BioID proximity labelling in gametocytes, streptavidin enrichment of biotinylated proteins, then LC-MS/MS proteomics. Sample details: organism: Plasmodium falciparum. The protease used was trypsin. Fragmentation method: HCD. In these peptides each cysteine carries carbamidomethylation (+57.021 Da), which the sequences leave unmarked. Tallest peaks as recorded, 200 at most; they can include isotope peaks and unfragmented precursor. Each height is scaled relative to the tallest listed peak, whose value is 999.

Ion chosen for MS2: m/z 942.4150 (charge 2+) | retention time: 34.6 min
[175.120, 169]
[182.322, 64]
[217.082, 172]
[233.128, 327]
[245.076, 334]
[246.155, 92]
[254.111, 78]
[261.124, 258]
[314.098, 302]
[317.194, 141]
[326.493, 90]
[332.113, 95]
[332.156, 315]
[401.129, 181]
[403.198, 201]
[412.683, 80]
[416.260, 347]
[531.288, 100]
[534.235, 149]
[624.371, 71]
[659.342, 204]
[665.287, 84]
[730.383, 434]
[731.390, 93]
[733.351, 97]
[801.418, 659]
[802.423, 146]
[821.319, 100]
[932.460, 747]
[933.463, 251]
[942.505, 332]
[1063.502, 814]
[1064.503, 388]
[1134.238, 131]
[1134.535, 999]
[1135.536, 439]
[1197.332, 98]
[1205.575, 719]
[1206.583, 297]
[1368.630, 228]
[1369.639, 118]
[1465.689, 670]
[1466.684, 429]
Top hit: DESSPYAAMMAAQDVAAR, probability 99%
Formula: C77H122N22O29S2; Precursor error: -1.9 ppm; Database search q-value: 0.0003; Observed mass: 1882.815 Da; Order not fixed by the main ion series: D1-E2
Annotation:
  1134.535 y_11
  1063.502 y_10
  932.460 y_9
  1205.575 y_12
  1465.689 y_14
  801.418 y_8
  1135.536 y_11 M+1
  730.383 y_7
  1466.684 y_14 M+1
  1064.503 y_10 M+1
  416.260 y_4
  245.076 b_2
  233.128 internal PY-CO
  314.098 b_3-H2O
  1206.583 y_12 M+1
  261.124 internal PY
  933.463 y_9 M+1
  1368.630 y_13
  659.342 y_6
  403.198 internal PYAA
  401.129 b_4-H2O
  217.082 a_2
  175.120 y_1
  534.235 internal PYAAM
  802.423 y_8 M+1
  317.194 y_3
  1369.639 y_13 M+1
  821.319 b_8
  531.288 y_5
  733.351 y_14++
  332.113 b_3
  731.390 y_7 M+1
  246.155 y_2